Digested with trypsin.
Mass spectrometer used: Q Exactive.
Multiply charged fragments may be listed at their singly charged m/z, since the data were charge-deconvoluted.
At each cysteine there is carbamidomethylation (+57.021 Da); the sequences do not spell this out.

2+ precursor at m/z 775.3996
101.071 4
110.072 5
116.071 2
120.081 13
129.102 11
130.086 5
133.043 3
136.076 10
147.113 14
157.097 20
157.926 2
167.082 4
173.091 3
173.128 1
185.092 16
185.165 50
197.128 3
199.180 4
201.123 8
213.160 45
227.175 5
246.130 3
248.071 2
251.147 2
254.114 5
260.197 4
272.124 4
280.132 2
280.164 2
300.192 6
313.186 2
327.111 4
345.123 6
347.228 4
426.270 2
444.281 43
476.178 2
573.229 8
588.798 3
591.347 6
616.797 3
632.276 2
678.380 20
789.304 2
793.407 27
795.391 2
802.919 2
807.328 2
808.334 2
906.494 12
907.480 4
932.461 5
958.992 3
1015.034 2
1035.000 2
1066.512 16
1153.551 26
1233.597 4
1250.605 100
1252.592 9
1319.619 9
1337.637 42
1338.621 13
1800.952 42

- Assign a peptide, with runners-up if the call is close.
  VLSPSCLDSFPSLK
Conf.: confident, 99%
Runners-up: nothing close

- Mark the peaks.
  147.11 → y(1)
260.20 → y(2)
347.23 → y(3)
444.28 → y(4)
591.35 → y(5)
678.38 → y(6)
793.41 → y(7)
906.49 → y(8)
1066.51 → y(9)
1153.55 → y(10)
1250.61 → y(11)
1337.64 → y(12)
213.16 → b(2)
300.19 → b(3)
129.10 → y(1)-H2O
130.09 → y(1)-NH3
426.27 → y(4)-H2O
616.80 → y(11)-H2O²⁺
1319.62 → y(12)-H2O
185.17 → a(2)
157.10 → int SP-CO
167.08 → int SP-H2O
173.13 → int LS-CO
185.09 → int SP
201.12 → int LS
248.07 → int SC
254.11 → int SPS-H2O
272.12 → int SPS
327.11 → int PSC-H2O
345.12 → int PSC
476.18 → int SCLD
573.23 → int PSCLD
120.08 → imm(F)
133.04 → imm(C(cam))